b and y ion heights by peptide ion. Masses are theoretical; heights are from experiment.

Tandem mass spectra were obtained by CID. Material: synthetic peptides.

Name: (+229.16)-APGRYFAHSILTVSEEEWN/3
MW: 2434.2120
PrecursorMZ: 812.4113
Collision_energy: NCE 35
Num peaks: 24
301.207 1 b1
319.140 4 y2
461.261 1 b6²⁺
496.779 2 b7²⁺
565.309 11 b8²⁺
577.225 3 y4
608.825 5 b9²⁺
665.367 27 b10²⁺
721.909 43 b11²⁺
772.433 22 b12²⁺
774.446 5 b5
793.300 7 y6
821.967 22 b13²⁺
865.483 11 b14²⁺
892.368 2 y7
912.926 1 y15²⁺
921.514 6 b6
930.004 20 b15²⁺
992.552 1 b7
993.416 3 y8
994.526 29 b16²⁺
1059.047 100 b17²⁺
1106.500 2 y9
1152.087 5 b18²⁺

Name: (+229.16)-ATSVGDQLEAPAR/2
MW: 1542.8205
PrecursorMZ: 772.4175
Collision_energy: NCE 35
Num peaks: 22
301.207 17 b1
343.209 10 y3
402.255 11 b2
414.246 77 y4
489.287 16 b3
543.289 6 y5
571.794 2 y11²⁺
588.355 22 b4
645.377 8 b5
656.373 10 y6
760.404 99 b6
784.431 100 y7
888.462 15 b7
899.458 7 y8
956.480 36 y9
1001.547 15 b8
1055.548 10 y10
1130.589 77 b9
1142.580 19 y11
1201.626 31 b10
1243.628 30 y12
1369.716 7 b12

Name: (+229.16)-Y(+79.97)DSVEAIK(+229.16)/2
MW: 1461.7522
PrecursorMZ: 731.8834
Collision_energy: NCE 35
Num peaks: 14
376.276 70 y1
473.200 8 b1
489.360 22 y2
560.397 46 y3
588.227 100 b2
675.259 10 b3
689.440 30 y4
774.327 13 b4
788.508 13 y5
875.540 93 y6
903.370 52 b5
974.407 34 b6
990.567 12 y7
1087.491 48 b7

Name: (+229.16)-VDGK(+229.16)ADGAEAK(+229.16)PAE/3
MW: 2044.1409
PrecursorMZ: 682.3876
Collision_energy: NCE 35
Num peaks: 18
316.150 2 y3
329.239 2 b1
429.776 3 b4²⁺
444.266 15 b2
465.295 1 b5²⁺
522.808 100 b6²⁺
551.319 4 b7²⁺
586.837 4 b8²⁺
651.359 10 b9²⁺
686.877 5 b10²⁺
744.445 5 y5
801.449 27 y12²⁺
858.962 9 y13²⁺
865.506 5 b11²⁺
873.488 3 y6
944.525 16 y7
1001.547 32 y8
1044.609 2 b6

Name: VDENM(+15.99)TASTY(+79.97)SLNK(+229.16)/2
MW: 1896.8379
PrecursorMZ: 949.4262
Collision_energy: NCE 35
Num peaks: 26
344.145 3 b3
376.276 31 y1
458.188 3 b4
490.319 28 y2
561.276 3 y7²⁺
603.403 11 y3
605.224 10 b5
647.318 3 y9²⁺
690.435 44 y4
706.271 7 b6
777.308 40 b7
842.379 25 y12²⁺
864.340 17 b8
899.892 22 y13²⁺
933.464 56 y5
965.388 3 b9
1034.512 27 y6
1121.544 100 y7
1192.581 30 y8
1208.418 9 b10
1293.629 26 y9
1295.450 6 b11
1408.534 6 b12
1440.664 3 y10
1522.577 5 b13
1554.707 3 y11

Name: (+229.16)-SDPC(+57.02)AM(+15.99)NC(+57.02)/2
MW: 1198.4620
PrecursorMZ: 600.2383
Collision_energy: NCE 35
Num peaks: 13
179.048 9 y1
293.091 64 y2
317.202 4 b1
432.229 61 b2
440.127 51 y3
511.164 64 y4
529.282 1 b3
689.313 37 b4
760.350 67 b5
768.247 39 y6
883.274 3 y7
907.385 100 b6
1021.428 36 b7

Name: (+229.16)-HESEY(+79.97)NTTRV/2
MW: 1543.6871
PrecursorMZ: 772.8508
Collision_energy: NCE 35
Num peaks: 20
274.187 3 y2
367.229 14 b1
375.235 5 y3
417.181 3 y6²⁺
476.283 10 y4
481.703 2 y7²⁺
496.272 23 b2
525.219 2 y8²⁺
583.304 7 b3
585.737 8 b7²⁺
590.326 12 y5
636.261 2 b8²⁺
712.346 18 b4
714.311 100 b9²⁺
833.355 14 y6
955.376 8 b5
962.398 5 y7
1049.430 28 y8
1069.419 9 b6
1178.473 7 y9

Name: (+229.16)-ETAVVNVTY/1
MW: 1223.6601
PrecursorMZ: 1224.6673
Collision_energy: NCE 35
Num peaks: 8
359.213 3 b1
460.260 8 b2
531.298 23 b3
630.366 47 b4
729.434 48 b5
843.477 67 b6
942.546 100 b7
1043.593 52 b8

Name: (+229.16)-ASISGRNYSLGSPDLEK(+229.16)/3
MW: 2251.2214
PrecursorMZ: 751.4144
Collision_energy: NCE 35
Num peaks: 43
301.207 2 b1
376.276 18 y1
388.239 3 b2
401.243 4 b6²⁺
415.745 4 y5²⁺
458.264 3 b7²⁺
459.261 1 y6²⁺
501.323 3 b3
505.318 7 y2
539.796 1 b8²⁺
583.312 6 b9²⁺
588.355 4 b4
618.402 50 y3
639.854 5 b10²⁺
645.377 2 b5
668.365 8 b11²⁺
669.361 2 y10²⁺
711.881 25 b12²⁺
726.383 3 y11²⁺
733.429 9 y4
760.407 9 b13²⁺
801.478 3 b6
804.433 23 y12²⁺
817.920 100 b14²⁺
830.482 27 y5
832.944 3 y13²⁺
874.462 6 b15²⁺
876.460 7 y14²⁺
915.521 2 b7
917.514 5 y6
933.002 3 y15²⁺
938.984 21 b16²⁺
974.536 10 y7
976.518 14 y16²⁺
1078.584 1 b8
1087.620 3 y8
1165.616 1 b9
1174.652 2 y9
1278.700 2 b10
1335.722 3 b11
1337.715 2 y10
1422.754 3 b12
1634.834 1 b14

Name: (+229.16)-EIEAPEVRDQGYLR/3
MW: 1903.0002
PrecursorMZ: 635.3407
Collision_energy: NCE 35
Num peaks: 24
288.203 1 y2
359.213 8 b1
451.266 1 y3
454.241 1 y7²⁺
472.297 7 b2
503.775 100 y8²⁺
508.288 5 y4
568.296 1 y9²⁺
577.324 6 b8²⁺
601.339 42 b3
616.823 2 y10²⁺
636.346 3 y5
652.341 66 y11²⁺
672.377 26 b4
698.867 2 b10²⁺
716.863 4 y12²⁺
727.378 11 b11²⁺
751.373 11 y6
769.429 2 b5
773.405 13 y13²⁺
808.910 29 b12²⁺
865.452 32 b13²⁺
898.472 54 b6
997.540 2 b7

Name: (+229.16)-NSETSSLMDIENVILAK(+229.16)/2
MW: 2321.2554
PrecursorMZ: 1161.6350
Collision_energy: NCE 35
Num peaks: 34
344.213 4 b1
376.276 23 y1
431.245 5 b2
447.313 33 y2
560.397 64 y3
661.335 18 b4
673.481 37 y4
744.439 1 y11²⁺
748.367 19 b5
772.549 15 y5
831.471 3 y13²⁺
835.399 31 b6
886.592 29 y6
946.516 1 y15²⁺
948.484 38 b7
990.032 2 y16²⁺
1015.635 34 y7
1079.524 37 b8
1128.719 67 y8
1194.551 100 b9
1243.746 31 y9
1307.635 23 b10
1374.786 27 y10
1436.678 20 b11
1487.870 10 y11
1550.721 17 b12
1574.902 11 y12
1649.789 25 b13
1661.935 9 y13
1762.982 28 y14
1875.957 12 b15
1892.025 2 y15
1946.994 9 b16
1979.057 4 y16

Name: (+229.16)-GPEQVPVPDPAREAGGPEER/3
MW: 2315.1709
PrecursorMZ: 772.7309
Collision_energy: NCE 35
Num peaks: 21
304.162 6 y2
513.287 2 b3
584.789 100 y11²⁺
641.346 5 b4
642.302 1 y12²⁺
644.300 1 y6
715.337 2 y7
740.414 10 b5
788.889 2 y15²⁺
837.467 2 b6
838.424 1 y16²⁺
844.380 2 y8
865.457 6 b15²⁺
893.968 1 b16²⁺
902.453 2 y17²⁺
936.535 3 b7
1007.016 12 b18²⁺
1015.500 2 y19²⁺
1071.518 5 y10
1148.615 29 b9
1168.571 1 y11

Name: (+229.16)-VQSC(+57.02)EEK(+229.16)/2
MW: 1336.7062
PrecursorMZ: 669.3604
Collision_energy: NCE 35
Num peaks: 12
329.239 84 b1
376.276 94 y1
457.297 72 b2
505.318 85 y2
544.329 41 b3
634.361 37 y3
704.360 26 b4
794.392 30 y4
833.402 74 b5
881.424 88 y5
962.445 100 b6
1009.482 84 y6

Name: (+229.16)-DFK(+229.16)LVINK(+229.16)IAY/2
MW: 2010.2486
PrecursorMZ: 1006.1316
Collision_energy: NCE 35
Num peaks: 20
345.197 4 b1
492.266 2 b2
644.905 2 b7²⁺
723.460 4 y4
760.502 3 y9²⁺
823.534 56 b8²⁺
834.037 100 y10²⁺
837.503 18 y5
849.523 13 b3
880.076 60 b9²⁺
915.595 62 b10²⁺
950.587 14 y6
962.608 11 b4
1049.656 10 y7
1061.676 13 b5
1162.740 7 y8
1174.760 10 b6
1288.803 6 b7
1519.998 1 y9
1667.066 3 y10